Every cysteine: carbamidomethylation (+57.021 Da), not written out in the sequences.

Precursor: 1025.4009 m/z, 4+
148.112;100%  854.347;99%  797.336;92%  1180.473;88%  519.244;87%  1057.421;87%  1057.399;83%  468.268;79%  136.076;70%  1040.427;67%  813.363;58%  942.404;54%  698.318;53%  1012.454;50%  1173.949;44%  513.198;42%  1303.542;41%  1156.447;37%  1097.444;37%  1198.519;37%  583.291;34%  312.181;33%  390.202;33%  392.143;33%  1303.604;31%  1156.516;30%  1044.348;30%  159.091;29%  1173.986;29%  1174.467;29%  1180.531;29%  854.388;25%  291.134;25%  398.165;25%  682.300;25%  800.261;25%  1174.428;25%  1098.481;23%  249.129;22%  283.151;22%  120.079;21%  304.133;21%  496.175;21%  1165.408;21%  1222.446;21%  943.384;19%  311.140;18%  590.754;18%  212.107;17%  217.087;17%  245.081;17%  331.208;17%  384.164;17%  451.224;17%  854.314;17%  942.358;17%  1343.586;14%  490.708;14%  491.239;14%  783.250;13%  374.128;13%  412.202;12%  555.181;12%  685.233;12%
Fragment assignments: 120.079 -> F immonium, 136.076 -> Y immonium, 148.112 -> a1, 159.091 -> W immonium, 283.151 -> y5-H2O^2, 291.134 -> b2, 311.140 -> YF internal, 312.181 -> y2, 390.202 -> b3, 392.143 -> FED internal, 398.165 -> y7-H2O^2, 468.268 -> y4, 519.244 -> b4, 583.291 -> y5, 682.300 -> b5, 698.318 -> y6, 797.336 -> b6, 813.363 -> y7, 854.347 -> b7, 942.404 -> y8, 1040.427 -> b8, 1057.421 -> y9, 1097.444 -> b9, 1173.949 -> y21^2, 1180.473 -> b10-H2O, 1198.519 -> b10, 1222.446 -> y22-H2O^2, 1303.542 -> y11
Best candidate: [Dimethyl]-FDVEYDGWGTYFEDPNGEDGDDEDFVDEDDDGVRH, probability 0.90
Mods: dimethylation on the N-terminus
Precursor error: -0.9 ppm
Intensity explained: 63%
Bonds covered: 18 of 34
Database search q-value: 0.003
Neutral mass: 4097.574 Da

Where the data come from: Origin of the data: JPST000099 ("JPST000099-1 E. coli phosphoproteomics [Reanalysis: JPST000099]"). Origin (species): Escherichia coli. The peptides result from digestion with trypsin. Instrument used: TripleTOF 5600.